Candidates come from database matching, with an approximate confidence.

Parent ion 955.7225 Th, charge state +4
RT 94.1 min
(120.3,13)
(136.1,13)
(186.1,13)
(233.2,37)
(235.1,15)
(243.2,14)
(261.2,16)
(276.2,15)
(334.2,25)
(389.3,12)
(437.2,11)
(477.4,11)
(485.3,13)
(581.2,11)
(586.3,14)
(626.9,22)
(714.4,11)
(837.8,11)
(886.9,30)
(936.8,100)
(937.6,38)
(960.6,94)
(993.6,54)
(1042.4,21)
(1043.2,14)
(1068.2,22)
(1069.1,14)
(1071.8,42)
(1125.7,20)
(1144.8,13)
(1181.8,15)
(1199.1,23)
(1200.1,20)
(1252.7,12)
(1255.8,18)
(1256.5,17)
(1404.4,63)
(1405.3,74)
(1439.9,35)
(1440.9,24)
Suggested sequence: IFQGYSFVAPSILFDHNNAVMTDGLEAPGAGDRPGR
Certainty: strong, 90%
PTMs: none
Molecular formula: C170H255N47O52S
Monoisotopic mass: 3818.8475 Da
Precursor mass error: +3.5 ppm
Matched intensity: 62%
Bonds covered: 12 of 35
From protein: Ribosomal protein S6 kinase alpha-4 (RPS6KA4, O75676)
Organism: Homo sapiens
Identified fragments: 120.3 -> F immonium, 136.1 -> Y immonium, 233.2 -> a2, 243.2 -> b2-H2O or y4++, 261.2 -> b2, 389.3 -> b3, 477.4 -> y10++, 485.3 -> y4, 581.2 -> a5, 626.9 -> y13++, 837.8 -> y24+++, 936.8 -> y27+++, 960.6 -> y28+++, 993.6 -> y29+++, 1042.4 -> y30+++, 1068.2 -> y21++, 1125.7 -> y22++ or y32+++, 1144.8 -> y33+++, 1199.1 -> y23++, 1252.7 -> y13, 1255.8 -> y24++, 1404.4 -> y27++, 1439.9 -> y28++

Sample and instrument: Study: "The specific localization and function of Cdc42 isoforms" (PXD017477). The sample analysed here came from Homo sapiens. The sample: strain: HEK; material: cell lysate; extract: GFP-Trap immunoprecipitation, on-bead trypsin/LysC digest; time: 2 days after transfection. Digested with trypsin. Instrument: Orbitrap Fusion, HCD. MS2 resolution: low (0.5 m/z tolerance).